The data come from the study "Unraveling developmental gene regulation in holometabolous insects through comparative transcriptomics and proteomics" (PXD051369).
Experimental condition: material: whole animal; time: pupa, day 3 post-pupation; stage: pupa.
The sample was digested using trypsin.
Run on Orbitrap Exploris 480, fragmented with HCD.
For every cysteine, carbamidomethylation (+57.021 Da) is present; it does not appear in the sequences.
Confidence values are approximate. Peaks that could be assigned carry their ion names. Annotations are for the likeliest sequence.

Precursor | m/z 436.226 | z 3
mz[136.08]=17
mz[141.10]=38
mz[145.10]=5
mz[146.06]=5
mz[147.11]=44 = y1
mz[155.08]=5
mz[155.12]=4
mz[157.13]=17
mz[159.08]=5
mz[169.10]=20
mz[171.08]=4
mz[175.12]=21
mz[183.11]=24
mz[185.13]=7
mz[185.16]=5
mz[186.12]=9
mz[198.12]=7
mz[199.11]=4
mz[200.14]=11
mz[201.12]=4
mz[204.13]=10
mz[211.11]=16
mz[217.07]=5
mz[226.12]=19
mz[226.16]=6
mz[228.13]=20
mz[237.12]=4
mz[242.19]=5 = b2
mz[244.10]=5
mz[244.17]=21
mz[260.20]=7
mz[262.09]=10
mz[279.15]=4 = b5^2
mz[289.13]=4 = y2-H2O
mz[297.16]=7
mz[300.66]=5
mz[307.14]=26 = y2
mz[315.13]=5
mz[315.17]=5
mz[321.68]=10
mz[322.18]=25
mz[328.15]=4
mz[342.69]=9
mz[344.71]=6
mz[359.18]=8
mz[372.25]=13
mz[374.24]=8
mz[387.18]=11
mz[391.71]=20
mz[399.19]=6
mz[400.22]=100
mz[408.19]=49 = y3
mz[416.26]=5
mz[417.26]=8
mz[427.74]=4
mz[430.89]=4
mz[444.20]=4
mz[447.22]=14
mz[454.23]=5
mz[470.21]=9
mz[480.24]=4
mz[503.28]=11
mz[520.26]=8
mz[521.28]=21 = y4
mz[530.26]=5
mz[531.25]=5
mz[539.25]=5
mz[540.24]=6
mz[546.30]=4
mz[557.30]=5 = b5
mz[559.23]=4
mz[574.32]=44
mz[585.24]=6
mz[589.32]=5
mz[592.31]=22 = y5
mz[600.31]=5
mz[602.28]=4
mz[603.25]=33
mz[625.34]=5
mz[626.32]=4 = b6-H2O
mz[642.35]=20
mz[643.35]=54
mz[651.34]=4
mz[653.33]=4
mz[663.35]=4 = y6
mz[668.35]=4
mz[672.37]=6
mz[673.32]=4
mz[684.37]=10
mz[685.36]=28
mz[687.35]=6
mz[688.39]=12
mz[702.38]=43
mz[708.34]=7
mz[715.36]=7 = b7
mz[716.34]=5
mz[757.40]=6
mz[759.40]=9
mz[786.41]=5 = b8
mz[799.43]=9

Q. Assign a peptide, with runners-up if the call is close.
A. IKEGESAAITCK
Assignment confidence: 0.99

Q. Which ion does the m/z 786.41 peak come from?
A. m/z 786.41 is identified as b8, representing the first 8 residues (IKEGESAA), charge 1+.

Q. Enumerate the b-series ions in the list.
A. b2, b5, b7 and b8.

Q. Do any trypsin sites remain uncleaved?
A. 1 missed: after K2.